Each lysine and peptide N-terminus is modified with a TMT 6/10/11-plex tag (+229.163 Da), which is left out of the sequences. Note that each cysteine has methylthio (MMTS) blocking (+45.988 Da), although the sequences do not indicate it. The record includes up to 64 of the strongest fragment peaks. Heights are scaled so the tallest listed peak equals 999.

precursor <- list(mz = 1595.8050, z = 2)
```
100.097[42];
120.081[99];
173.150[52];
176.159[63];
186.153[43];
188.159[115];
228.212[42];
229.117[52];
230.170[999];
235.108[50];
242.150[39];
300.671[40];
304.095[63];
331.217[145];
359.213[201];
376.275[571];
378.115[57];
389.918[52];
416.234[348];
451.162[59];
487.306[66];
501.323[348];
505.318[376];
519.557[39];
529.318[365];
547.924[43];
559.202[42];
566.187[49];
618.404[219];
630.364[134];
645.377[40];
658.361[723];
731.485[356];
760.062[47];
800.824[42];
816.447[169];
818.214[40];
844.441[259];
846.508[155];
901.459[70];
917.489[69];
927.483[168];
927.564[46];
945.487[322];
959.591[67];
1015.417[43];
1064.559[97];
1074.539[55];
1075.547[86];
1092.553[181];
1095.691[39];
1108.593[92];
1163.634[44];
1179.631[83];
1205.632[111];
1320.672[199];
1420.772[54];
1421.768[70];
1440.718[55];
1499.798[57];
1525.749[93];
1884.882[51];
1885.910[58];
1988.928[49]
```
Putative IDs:
1. EGIEWTFIDFGMDLQACIDLIEK [0.99]
PTMs: only the fixed ones
Molecular formula: C139[13C]8H226N28[15N]2O42S3
Precursor error: +3.5 ppm
Marked peaks: 120.08: imm F | 229.12: internal ID | 230.17: intact tag | 242.15: internal LQ | 304.10: internal GMD | 331.22: a1 | 359.21: b1 | 376.28: y1 | 378.12: internal CID | 416.23: b2 | 451.16: internal DFGM | 487.31: y2-H2O | 501.32: a3 | 505.32: y2 | 529.32: b3 | 618.40: y3 | 630.36: a4 | 658.36: b4 | 731.49: y4 | 816.45: a5 | 844.44: b5 | 846.51: y5 | 917.49: a6 | 927.48: b6-H2O | 945.49: b6 | 959.59: y6 | 1064.56: a7 | 1074.54: b7-H2O | 1092.55: b7 | 1108.59: y7 | 1179.63: y8 | 1205.63: b8 | 1320.67: b9 | 1420.77: y10 | 1421.77: y10 13C

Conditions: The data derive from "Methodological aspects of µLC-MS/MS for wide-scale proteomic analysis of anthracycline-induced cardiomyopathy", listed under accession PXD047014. The sample was taken from Oryctolagus cuniculus. The sample: strain: New Zealand White; material: left ventricular myocardium; tmt channels: daunorubicin-treated and saline control, 3 animals each. Peptides were generated by digestion with trypsin. Recorded with HCD fragmentation (instrument: Q Exactive).